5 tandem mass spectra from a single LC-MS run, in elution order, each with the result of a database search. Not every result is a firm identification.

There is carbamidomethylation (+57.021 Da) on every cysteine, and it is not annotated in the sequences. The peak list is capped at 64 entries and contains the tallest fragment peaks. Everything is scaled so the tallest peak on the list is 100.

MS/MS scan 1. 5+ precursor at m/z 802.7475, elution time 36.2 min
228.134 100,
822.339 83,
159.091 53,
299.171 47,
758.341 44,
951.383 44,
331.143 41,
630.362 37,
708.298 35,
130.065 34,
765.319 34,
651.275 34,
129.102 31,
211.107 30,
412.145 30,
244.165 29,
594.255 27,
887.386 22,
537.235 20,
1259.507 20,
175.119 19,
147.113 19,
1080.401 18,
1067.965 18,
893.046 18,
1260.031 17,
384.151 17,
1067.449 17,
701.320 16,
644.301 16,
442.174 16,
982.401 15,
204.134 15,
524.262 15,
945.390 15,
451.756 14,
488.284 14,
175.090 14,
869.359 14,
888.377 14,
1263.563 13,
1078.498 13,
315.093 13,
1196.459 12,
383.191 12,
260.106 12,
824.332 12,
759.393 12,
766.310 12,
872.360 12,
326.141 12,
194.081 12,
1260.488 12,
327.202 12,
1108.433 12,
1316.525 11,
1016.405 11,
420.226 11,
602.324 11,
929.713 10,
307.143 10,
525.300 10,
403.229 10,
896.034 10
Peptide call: VQAMQISSEKEEDDNEKRQDPGDNWEEGGGGGGGM(ox)EK (confidence 90%)
Mass error: +0.9 ppm
Assignments: 228.134 b2; 822.339 y10; 159.091 W immonium; 299.171 b3; 758.341 y10-CH4SO; 951.383 y11; 331.143 internal-QAM; 708.298 y8; 765.319 y9; 651.275 y7; 129.102 y1-H2O; 211.107 b2-NH3; 594.255 y6; 887.386 y11-CH4SO; 537.235 y5; 1259.507 y24-NH3(2+); 147.113 y1; 384.151 internal-PGDN; 701.320 y9-CH4SO; 644.301 y8-CH4SO; 260.106 internal-MQ; 326.141 y7(2+); 1316.525 y25-H2O(2+); 1016.405 y20-NH3(2+)

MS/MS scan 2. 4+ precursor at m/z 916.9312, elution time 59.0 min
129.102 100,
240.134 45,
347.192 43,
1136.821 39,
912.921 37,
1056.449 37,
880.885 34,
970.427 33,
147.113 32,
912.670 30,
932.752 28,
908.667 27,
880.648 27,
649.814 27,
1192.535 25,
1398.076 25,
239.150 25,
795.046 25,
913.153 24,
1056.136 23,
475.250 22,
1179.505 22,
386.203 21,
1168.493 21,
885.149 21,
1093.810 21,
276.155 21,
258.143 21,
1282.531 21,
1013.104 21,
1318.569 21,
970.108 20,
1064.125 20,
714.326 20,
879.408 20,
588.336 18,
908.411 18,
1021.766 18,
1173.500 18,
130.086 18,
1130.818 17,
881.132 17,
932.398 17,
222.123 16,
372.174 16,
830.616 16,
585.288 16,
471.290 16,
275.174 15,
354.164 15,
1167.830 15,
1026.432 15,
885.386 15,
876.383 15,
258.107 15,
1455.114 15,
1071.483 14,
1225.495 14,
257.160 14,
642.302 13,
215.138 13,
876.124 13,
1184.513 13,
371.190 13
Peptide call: KQELEEICHDLEARVEEEEERCQHLQAEK (confidence 90%)
Mass error: +1.7 ppm
Assignments: 129.102 y1-H2O; 240.134 b2-NH3; 347.192 y3; 912.921 precursor-NH3(4+) iso1; 147.113 y1; 912.670 precursor-NH3(4+); 649.814 y10(2+); 239.150 b2-H2O; 795.046 y19(3+); 1056.136 y25(3+); 475.250 y4; 386.203 b3; 276.155 y2; 258.143 y2-H2O; 970.108 y23(3+); 714.326 y11(2+); 588.336 y5; 130.086 y1-NH3; 372.174 internal-ELE; 585.288 y9(2+); 354.164 internal-ELE-H2O; 257.160 b2; 371.190 internal-QEL

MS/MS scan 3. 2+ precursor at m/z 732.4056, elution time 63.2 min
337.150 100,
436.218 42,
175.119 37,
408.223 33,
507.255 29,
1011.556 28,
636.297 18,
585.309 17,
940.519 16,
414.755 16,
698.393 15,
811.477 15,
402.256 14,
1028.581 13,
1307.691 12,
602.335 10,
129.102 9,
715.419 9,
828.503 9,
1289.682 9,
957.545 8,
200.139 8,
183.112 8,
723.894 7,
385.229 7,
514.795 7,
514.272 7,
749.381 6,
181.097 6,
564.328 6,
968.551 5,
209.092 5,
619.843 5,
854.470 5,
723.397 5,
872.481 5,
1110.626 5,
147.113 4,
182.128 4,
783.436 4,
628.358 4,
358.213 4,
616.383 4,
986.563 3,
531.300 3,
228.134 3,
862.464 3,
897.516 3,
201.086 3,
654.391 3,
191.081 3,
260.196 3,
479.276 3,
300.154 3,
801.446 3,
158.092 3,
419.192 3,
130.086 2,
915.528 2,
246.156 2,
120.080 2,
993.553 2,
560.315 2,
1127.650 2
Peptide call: (pyro)-QPQVAELLAEARR (confidence 99%)
Mass error: +5.1 ppm
Assignments: 337.150 b3; 436.218 b4; 175.119 y1; 408.223 a4; 507.255 b5; 1011.556 y9-NH3; 636.297 b6; 585.309 y5-NH3; 940.519 y8-NH3; 414.755 y7(2+); 698.393 y6-NH3; 811.477 y7-NH3; 402.256 y3; 1028.581 y9; 602.335 y5; 715.419 y6; 828.503 y7; 1289.682 b12; 957.545 y8; 200.139 internal-QV-CO; 723.894 precursor-H2O(2+) iso1; 385.229 y3-NH3; 514.795 y9(2+); 514.272 y4-NH3; 749.381 b7; 181.097 a2; 564.328 y10(2+); 209.092 b2; 619.843 y11-NH3(2+); 723.397 precursor-H2O(2+); 1110.626 y10-NH3; 628.358 y11(2+); 358.213 y6(2+); 531.300 y4; 228.134 internal-QV; 862.464 b8; 201.086 internal-AE; 191.081 b2-H2O; 479.276 y8(2+); 300.154 internal-VAE; 158.092 y1-NH3; 419.192 b4-NH3; 1127.650 y10

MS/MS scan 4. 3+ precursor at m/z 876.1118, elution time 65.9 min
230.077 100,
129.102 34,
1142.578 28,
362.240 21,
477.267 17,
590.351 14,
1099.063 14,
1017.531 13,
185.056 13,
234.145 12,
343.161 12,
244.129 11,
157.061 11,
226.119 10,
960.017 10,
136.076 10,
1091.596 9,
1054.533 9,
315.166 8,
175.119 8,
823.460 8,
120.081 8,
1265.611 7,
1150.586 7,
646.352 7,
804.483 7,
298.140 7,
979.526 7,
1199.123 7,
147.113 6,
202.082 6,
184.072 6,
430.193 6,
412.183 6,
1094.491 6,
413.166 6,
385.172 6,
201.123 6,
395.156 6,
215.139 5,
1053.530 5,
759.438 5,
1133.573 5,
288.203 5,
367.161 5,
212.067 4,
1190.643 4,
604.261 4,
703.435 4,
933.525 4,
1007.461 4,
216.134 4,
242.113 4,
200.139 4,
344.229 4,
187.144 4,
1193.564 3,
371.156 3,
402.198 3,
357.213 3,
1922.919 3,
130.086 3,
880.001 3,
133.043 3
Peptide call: NN(deam)LSYDCIGRLEVGTETIIDKSK (confidence 60%); else N(deam)NLSYDCIGRLEVGTETIIDKSK (confidence 40%)
Too few site-determining ions to place the modification firmly.
Assignments (top candidate): 230.077 b2; 129.102 y1-H2O; 1142.578 y20(2+); 362.240 y3; 477.267 y4; 590.351 y5; 1099.063 y19(2+); 1017.531 y18(2+); 234.145 y2; 343.161 b3; 244.129 internal-DK; 960.017 y17(2+); 136.076 Y immonium; 1091.596 y10; 315.166 a3; 823.460 y15(2+); 804.483 y7; 1199.123 y21(2+); 147.113 y1; 202.082 a2; 430.193 b4; 412.183 b4-H2O; 413.166 b4-NH3; 201.123 internal-LS; 215.139 internal-TI; 1133.573 y20-H2O(2+); 212.067 b2-H2O; 703.435 y6; 933.525 y8; 216.134 y2-H2O; 344.229 y3-H2O; 187.144 internal-TI-CO; 402.198 a4; 357.213 internal-IDK; 130.086 y1-NH3; 880.001 y16(2+); 133.043 C(cam) immonium

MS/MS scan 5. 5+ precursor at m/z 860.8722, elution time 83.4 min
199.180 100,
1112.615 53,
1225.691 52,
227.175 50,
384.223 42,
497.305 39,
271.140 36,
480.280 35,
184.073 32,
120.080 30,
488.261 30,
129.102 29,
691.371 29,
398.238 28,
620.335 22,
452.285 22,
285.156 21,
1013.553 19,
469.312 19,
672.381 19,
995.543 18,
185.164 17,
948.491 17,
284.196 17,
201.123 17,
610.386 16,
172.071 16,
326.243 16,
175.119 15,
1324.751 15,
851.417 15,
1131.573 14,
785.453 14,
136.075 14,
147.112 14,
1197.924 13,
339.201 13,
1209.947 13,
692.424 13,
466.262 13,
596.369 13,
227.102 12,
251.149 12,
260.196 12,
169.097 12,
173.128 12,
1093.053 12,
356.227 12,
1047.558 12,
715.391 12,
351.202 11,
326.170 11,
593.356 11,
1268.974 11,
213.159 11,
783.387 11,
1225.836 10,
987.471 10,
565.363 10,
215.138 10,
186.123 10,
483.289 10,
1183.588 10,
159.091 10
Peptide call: LLGNVLVTVLAIHFGKEFTPEVQASWQKM(ox)VTGVASALSSR (confidence 60%)
Assignments: 199.180 a2; 227.175 b2; 384.223 internal-LGNV; 497.305 b5; 271.140 internal-GNV; 480.280 b5-NH3; 120.080 F immonium; 691.371 y7; 398.238 b4; 620.335 y6; 285.156 internal-LGN; 469.312 a5; 284.196 b3; 610.386 b6; 175.119 y1; 326.170 internal-PEV; 159.091 W immonium

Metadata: The sample was obtained from Homo sapiens. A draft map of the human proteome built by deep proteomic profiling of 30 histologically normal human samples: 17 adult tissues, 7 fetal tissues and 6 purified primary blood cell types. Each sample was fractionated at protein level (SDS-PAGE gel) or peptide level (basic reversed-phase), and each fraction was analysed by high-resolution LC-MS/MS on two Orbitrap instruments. Recorded for this sample: clinical group: histologically normal; time: fetal; material: liver; extract: basic reversed-phase peptide fractionation; method: basic reversed-phase fractionation, LTQ Orbitrap Elite; fraction: 07. Protease for the digest: trypsin. Peptides were fragmented with HCD.